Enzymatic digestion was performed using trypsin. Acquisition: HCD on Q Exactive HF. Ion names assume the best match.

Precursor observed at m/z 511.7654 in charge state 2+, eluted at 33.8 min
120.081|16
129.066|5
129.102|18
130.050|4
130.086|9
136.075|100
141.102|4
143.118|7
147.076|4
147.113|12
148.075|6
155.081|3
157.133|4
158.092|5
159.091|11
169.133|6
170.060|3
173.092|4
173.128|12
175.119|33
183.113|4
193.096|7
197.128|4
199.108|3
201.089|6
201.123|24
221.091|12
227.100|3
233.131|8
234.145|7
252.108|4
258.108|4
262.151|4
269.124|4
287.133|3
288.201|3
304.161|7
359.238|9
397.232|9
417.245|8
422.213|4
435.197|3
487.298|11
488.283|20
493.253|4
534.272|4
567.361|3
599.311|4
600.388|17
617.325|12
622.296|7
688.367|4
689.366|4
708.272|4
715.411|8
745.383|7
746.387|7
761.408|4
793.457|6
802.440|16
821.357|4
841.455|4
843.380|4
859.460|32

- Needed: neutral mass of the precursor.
  Computed: 1021.516 Da. Method: (m/z − 1.00728) × 2.

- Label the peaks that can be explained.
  [(175.119, "y1"), (288.201, "y2"), (359.238, "y3"), (487.298, "y4"), (600.388, "y5"), (715.411, "y6"), (802.440, "y7"), (859.460, "y8"), (221.091, "b2"), (158.092, "y1-NH3"), (841.455, "y8-H2O"), (193.096, "a2"), (136.075, "immonium Y")]

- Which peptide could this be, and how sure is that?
  #1 YGSDLQAIR	confident

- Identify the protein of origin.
  Dynein axonemal heavy chain 17 (Dnah17, Q69Z23), residues 3440 to 3448.

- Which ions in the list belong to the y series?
  y1, y2, y3, y4, y5, y6, y7 and y8.

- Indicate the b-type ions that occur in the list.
  b2.

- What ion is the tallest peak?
  The m/z 136.075 peak is immonium Y, meaning the immonium ion of tyrosine.